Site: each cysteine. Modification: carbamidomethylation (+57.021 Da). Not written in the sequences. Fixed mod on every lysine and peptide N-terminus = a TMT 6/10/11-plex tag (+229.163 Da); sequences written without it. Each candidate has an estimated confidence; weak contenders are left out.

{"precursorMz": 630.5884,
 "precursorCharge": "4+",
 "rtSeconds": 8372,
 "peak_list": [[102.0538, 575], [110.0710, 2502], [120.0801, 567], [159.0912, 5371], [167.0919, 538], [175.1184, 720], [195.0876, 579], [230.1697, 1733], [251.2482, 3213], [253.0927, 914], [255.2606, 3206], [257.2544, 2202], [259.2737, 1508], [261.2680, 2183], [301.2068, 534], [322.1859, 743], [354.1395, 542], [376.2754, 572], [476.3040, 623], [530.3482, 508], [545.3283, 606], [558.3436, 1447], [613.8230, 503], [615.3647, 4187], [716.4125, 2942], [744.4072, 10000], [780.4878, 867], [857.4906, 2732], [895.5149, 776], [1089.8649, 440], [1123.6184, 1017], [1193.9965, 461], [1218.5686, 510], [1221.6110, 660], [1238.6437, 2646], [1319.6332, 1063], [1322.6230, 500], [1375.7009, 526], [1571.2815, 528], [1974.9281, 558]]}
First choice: ASGLGEIWTHDVEDTKFR
Chance of being right: 99%
Next best: none found
PTMs: only the fixed ones; Monoisotopic mass: 2518.3222 Da; Matched intensity: 67%; Bonds covered: 12 of 17; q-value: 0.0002; Precursor neutral mass: 2518.324 Da
Assigned peaks: immonium E at 102.0538 | immonium H at 110.0710 | immonium F at 120.0801 | immonium W at 159.0912 | y1 at 175.1184 | tag ion at 230.1697 | int. HD at 253.0927 | b1 at 301.2068 | y2 at 322.1859 | int. THD at 354.1395 | a4 at 530.3482 | b4 at 558.3436 | b5 at 615.3647 | a6 at 716.4125 | b6 at 744.4072 | y4 at 780.4878 | b7 at 857.4906 | y5 at 895.5149 | y7 at 1123.6184 | y8 at 1238.6437 | y9 at 1375.7009

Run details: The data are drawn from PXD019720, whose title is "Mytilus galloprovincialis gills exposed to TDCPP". The sample material stems from Mytilus galloprovincialis. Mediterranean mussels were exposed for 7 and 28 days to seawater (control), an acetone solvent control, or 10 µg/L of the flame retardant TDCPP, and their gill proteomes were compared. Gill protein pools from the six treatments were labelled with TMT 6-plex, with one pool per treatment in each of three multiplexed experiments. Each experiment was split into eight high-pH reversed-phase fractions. Recorded for this sample: run type: fraction series; material: gills; mixed conditions: control, solvent control (acetone) and TDCPP 10 µg/L at 7 and 28 days; extract: high pH reversed-phase peptide fraction; fraction: fraction 6. Digestion of the proteins employed trypsin. Which instrument? LTQ Orbitrap Elite.